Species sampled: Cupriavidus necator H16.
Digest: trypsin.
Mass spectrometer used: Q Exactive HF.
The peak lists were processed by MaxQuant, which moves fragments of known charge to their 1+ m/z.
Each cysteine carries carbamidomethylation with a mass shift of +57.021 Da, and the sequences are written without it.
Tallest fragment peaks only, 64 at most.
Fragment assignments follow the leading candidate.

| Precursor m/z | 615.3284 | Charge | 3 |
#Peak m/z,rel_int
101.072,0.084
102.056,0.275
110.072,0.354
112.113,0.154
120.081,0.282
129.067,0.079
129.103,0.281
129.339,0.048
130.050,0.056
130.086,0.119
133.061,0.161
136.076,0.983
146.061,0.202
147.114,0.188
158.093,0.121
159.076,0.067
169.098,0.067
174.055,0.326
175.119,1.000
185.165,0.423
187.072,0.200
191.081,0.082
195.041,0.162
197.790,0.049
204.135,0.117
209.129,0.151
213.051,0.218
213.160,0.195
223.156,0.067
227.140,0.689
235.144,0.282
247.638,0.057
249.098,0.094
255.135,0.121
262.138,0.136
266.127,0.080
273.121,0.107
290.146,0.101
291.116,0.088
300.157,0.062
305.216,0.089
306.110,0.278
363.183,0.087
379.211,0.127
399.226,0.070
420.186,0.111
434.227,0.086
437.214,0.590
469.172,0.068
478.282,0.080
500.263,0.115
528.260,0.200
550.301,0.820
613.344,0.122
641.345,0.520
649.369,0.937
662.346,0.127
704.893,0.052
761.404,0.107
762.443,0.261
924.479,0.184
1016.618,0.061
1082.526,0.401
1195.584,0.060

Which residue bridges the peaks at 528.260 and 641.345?
A gap of 113.085 fits leucine or isoleucine (L/I), residue mass 113.084.

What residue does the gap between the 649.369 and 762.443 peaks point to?
Observed difference: 113.074. Matching residue: leucine or isoleucine (L/I). Residue mass: 113.084.

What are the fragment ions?
ion	m/z
y1	175.119
y2	290.146
y3	437.214
y4	550.301
y5	649.369
y6	762.443
b4	528.260
b5	641.345
b10	1082.526
y1-NH3	158.093
y2-NH3	273.121
y3-NH3	420.186
a2	235.144
a4	500.263
a5	613.344
internal AG	129.067
internal SA	159.076
internal IV-CO	185.165
internal GE	187.072
internal IV	213.160
internal QH	266.127
internal GEI	300.157
internal QHL	379.211
internal GEIV	399.226
internal VQHL	478.282
immonium Q	101.072
immonium E	102.056
immonium H	110.072
immonium F	120.081
immonium Y	136.076

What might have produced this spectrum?
YVQHLPSAGEIVLFDR
Reliability: very high

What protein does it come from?
ADP/GDP-polyphosphate phosphotransferase (ppk2, Q0KCB8), residues 206 to 221.

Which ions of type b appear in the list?
b4, b5 and b10.

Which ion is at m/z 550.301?
m/z 550.301 is labelled y4, which refers to the last 4 residues (LFDR), charge 1+.